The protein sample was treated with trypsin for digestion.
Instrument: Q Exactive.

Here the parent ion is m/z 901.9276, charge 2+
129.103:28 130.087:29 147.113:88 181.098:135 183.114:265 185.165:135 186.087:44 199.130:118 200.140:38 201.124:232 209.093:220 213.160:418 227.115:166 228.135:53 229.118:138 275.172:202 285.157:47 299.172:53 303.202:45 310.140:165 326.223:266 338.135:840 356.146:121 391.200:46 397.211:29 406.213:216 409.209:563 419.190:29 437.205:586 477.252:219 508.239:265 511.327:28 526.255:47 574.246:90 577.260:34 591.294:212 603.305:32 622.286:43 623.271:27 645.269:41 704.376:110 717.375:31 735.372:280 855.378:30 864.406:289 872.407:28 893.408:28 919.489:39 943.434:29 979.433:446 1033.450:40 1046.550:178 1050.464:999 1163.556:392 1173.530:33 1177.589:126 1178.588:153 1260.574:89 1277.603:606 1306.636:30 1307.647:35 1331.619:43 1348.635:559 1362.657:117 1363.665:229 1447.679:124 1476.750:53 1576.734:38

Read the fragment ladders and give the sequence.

The precursor is at m/z 901.9276, its charge is 2+, and its neutral mass is 1801.841 Da.

y series, read from the C-terminus, beginning at water plus a proton (19.018):
y1 147.113: +128.095 = K
y(n) 275.172: +128.059 = a gap that may be Q, or A + G (this step gives no order)
y(n) 406.213: +131.041 = M
y(n) 477.252: +71.039 = A
y(n) 591.294: +114.042 = N
y(n) 704.376: +113.082 = L/I
y(n) 864.406: +160.030 = C(+57.02)
y(n) 979.433: +115.027 = D
y(n) 1050.464: +71.031 = A
y(n) 1163.556: +113.092 = L/I
y(n) 1277.603: +114.047 = N
y(n) 1348.635: +71.032 = A
y(n) 1576.734: +228.099 = a gap that may be D + L/I, or E + V, or M + P, or N + N (this step gives no order)
Subtract the last y ion from the whole peptide (MH+): 226.11 = a gap that may be E + P (this step gives no order)

Take a proton (1.007) as the start and read the b series from the N-terminus:
b(n) 356.146: +355.139 = a gap, not read here
b(n) 526.255: +170.109 = a gap that may be A + V, or G + L/I (this step gives no order)

Given the precursor mass, the b ion at 356.146 and the y ion at 1576.734 break bonds that are 129.02 apart: E
Given the precursor mass, the b ion at 356.146 and the y ion at 1348.635 break bonds that are 99.07 apart: V

What the steps support is [226.11]EVANLADC(+57.02)LNAM[128.059]K; they leave the rest open. I and L are not distinguished.

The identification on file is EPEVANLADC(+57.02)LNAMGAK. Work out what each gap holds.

Gap 226.11 -> EP (226.095)
Gap 128.059 -> GA (128.059)
The whole peptide comes to 1801.834 Da, against 1801.841 measured.

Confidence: 0.99
Explained peaks:
mz,ion
129.103,y1-H2O
130.087,y1-NH3
147.113,y1
186.087,int. AN
200.140,y2-H2O
201.124,y2-NH3
209.093,b2-H2O
228.135,int. NL
229.118,int. EV
275.172,y3
285.157,int. VAN
299.172,int. ANL
338.135,b3-H2O
356.146,b3
397.211,int. PEVA
406.213,y4
437.205,b4-H2O
477.252,y5
508.239,b5-H2O
526.255,b5
591.294,y6
622.286,b6-H2O
623.271,b6-NH3
704.376,y7
735.372,b7-H2O
864.406,y8
893.408,precursor-NH3++
979.433,y9
1033.450,y10-NH3
1050.464,y10
1163.556,y11
1260.574,y12-NH3
1277.603,y12
1331.619,y13-NH3
1348.635,y13
1576.734,y15